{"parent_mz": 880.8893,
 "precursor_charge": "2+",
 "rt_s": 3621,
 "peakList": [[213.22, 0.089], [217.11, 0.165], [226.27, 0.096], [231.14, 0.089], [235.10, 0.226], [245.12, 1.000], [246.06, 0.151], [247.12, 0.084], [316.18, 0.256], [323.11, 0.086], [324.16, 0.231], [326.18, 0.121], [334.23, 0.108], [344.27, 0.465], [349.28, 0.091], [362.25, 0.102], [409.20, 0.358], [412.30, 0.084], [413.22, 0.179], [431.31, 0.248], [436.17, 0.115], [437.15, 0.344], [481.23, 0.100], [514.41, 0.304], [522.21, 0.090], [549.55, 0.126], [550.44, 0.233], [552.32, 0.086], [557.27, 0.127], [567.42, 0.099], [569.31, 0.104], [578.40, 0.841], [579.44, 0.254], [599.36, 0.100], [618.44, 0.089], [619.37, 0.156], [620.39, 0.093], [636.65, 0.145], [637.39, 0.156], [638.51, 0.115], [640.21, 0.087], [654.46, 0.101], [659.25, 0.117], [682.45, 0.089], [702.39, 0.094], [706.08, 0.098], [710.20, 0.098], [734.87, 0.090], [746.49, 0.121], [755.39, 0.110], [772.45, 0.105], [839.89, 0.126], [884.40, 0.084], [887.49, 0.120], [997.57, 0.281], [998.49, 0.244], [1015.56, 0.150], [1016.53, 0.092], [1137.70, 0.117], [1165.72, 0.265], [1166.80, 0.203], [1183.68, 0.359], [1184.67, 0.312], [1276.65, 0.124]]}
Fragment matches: y2 (235.10), y3 (334.23), y4 (481.23), y5 (578.40), y7 (746.49), b2 (226.27), b5 (567.42), b6 (654.46), b9 (1015.56), b11 (1183.68), y2-H2O (217.11), b3-H2O (323.11), b3-NH3 (324.16), b4-NH3 (437.15), b5-H2O (549.55), b5-NH3 (550.44), b6-NH3 (637.39), b9-H2O (997.57), b11-H2O (1165.72), y5 13C (579.44), b9 13C (1016.53), b11-H2O 13C (1166.80), b11 13C (1184.67)
Possible identities:
#1 QPDLLSMDDPAPM[Oxidation]VSE [99%]
Modified residues: oxidation on M13
Elemental formula: C73H117N17O29S2
Theoretical neutral mass: 1759.7645 Da
Precursor mass error: -0.2 ppm
Matched intensity: 43%
Backbone bonds with an ion: 8 of 15
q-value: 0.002
Observed mass: 1759.764 Da
Specificity: one end was not made by the enzyme

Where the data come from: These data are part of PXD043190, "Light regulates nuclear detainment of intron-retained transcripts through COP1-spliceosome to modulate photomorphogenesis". Origin (species): Arabidopsis thaliana. Recorded for this sample: genotype: DCS4 overexpression (Flag tag); treatment: immunoprecipitation bait DCS4 (Flag tag). Protease used: trypsin. Instrument used: Orbitrap Fusion. Fragmentation used: HCD. Fragment tolerance: 0.5 m/z.